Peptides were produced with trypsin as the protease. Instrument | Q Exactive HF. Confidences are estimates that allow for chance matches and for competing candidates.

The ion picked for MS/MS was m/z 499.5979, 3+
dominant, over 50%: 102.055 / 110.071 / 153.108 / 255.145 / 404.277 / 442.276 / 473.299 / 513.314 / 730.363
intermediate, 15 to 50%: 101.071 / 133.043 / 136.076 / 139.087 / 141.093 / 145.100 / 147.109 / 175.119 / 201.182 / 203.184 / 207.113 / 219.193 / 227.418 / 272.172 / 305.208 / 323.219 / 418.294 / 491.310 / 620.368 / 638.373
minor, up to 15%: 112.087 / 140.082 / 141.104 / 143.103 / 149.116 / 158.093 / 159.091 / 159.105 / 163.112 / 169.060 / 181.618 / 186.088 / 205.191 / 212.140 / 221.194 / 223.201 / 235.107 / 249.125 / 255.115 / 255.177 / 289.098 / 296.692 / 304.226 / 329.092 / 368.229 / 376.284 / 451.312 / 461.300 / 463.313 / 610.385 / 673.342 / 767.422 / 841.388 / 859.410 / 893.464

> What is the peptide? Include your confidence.
- [iTRAQ8plex]-VSFEGC[Carbamidomethyl]AGLPR - 99%

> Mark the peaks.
{"102.055": "E immonium", "112.087": "R-NH3 immonium", "133.043": "C(cam) immonium", "158.093": "y(1)-NH3", "175.119": "y(1)", "207.113": "SF-CO internal", "235.107": "SF internal", "255.145": "y(2)-NH3", "272.172": "y(2)", "289.098": "GC[Carbamidomethyl]A internal", "368.229": "y(3)-NH3", "376.284": "a(1)", "404.277": "b(1)", "442.276": "y(4)", "463.313": "a(2)", "473.299": "b(2)-H2O", "491.310": "b(2)", "513.314": "y(5)", "610.385": "a(3)", "620.368": "b(3)-H2O", "638.373": "b(3)", "673.342": "y(6)", "730.363": "y(7)", "767.422": "b(4)", "841.388": "y(8)-H2O", "859.410": "y(8)"}

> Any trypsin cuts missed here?
Zero missed sites.